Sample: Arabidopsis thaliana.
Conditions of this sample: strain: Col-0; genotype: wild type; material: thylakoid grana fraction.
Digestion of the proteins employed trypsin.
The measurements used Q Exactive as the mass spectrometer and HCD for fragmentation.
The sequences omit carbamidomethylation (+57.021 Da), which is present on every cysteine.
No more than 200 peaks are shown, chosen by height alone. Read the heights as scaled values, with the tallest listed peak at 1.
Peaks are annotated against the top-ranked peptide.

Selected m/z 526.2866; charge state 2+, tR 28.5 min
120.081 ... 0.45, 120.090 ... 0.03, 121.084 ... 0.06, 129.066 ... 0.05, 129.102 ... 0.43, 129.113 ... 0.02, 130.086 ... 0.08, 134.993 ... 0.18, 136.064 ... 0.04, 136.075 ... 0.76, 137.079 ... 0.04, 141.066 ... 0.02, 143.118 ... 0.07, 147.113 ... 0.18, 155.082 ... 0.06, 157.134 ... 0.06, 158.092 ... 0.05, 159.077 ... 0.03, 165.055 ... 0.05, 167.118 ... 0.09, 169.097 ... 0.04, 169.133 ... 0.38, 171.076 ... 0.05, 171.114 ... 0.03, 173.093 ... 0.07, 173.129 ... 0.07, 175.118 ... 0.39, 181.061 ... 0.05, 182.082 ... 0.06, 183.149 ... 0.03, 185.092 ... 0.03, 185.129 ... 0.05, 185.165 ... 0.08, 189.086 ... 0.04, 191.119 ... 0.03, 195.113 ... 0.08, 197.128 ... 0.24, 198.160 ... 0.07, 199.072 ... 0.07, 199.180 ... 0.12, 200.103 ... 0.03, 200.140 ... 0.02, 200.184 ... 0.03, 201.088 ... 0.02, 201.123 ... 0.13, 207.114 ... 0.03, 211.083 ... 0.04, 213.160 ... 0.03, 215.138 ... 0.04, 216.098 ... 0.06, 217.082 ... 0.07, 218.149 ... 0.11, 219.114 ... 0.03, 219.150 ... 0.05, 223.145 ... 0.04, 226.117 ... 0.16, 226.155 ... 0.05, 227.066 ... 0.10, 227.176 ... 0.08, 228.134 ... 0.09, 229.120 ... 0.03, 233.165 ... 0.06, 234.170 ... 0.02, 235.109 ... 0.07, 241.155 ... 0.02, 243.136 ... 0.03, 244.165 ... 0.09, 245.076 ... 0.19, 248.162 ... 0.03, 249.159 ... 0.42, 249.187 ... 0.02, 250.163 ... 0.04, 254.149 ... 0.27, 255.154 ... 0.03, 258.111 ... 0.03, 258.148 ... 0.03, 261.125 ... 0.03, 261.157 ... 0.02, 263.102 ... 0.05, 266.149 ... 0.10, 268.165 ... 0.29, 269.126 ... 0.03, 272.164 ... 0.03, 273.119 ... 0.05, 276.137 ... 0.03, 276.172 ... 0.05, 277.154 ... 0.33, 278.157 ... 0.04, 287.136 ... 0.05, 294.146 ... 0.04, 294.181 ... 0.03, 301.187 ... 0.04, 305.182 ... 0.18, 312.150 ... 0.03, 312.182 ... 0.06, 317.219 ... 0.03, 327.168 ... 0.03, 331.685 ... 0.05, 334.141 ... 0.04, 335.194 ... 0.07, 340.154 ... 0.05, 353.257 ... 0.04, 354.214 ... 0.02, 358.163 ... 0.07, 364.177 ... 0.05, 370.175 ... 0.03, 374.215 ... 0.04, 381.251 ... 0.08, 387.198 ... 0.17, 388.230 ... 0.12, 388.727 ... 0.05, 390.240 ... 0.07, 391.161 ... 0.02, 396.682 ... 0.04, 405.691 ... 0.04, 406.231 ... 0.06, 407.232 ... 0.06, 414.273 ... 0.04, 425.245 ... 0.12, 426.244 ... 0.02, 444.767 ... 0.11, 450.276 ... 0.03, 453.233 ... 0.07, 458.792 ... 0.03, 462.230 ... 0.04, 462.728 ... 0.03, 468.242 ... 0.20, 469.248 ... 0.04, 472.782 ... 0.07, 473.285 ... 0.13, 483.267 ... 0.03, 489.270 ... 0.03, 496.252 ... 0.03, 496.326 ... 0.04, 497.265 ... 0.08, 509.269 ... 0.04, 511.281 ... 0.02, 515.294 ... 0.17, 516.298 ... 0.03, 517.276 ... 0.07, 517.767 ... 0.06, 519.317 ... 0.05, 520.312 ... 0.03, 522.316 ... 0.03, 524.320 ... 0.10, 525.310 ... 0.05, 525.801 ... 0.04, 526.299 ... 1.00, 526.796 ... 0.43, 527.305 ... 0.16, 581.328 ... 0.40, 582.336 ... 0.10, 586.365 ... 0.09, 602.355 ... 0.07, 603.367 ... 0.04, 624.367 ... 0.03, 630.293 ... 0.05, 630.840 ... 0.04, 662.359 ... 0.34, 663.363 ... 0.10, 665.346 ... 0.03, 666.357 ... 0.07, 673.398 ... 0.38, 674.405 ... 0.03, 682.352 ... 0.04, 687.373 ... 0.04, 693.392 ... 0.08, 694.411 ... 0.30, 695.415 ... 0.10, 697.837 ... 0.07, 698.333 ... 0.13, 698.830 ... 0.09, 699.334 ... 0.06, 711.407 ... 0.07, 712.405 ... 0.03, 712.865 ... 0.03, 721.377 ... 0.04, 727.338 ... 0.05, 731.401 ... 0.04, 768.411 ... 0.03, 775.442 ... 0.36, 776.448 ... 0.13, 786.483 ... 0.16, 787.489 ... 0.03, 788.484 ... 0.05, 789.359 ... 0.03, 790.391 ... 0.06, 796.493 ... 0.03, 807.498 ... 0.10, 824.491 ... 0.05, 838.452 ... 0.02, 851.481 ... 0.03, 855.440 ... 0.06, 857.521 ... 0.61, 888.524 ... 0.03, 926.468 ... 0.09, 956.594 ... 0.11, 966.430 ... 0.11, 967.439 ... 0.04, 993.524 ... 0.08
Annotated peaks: y1+ at 147.11 | y2+ at 218.15 | y3+ at 305.18 | y4+ at 468.24 | y5+ at 581.33 | y6+ at 694.41 | y7+ at 807.50 | b2+ at 245.08 | b3+ at 358.16 | y1-H2O+ at 129.10 | y1-NH3+ at 130.09 | y2-H2O+ at 200.14 | y2-NH3+ at 201.12 | b2-H2O+ at 227.07 | b3-H2O+ at 340.15 | b4-H2O+ at 453.23 | a2+ at 217.08 | precursor-H2O++ at 517.28 | precursor-NH3++ at 517.77 | int ILY at 390.24 | imm Y at 136.08 | imm Y 13C at 137.08 | y4+ 13C at 469.25 | y5+ 13C at 582.34 | y6+ 13C at 695.42
Putative IDs:
1) EDIILYSAK (99%)
PTMs: none
Calculated mass: 1050.5597 Da
Mass error: -1.0 ppm
Share of listed intensity explained: 21%
Bonds covered: 7 of 8
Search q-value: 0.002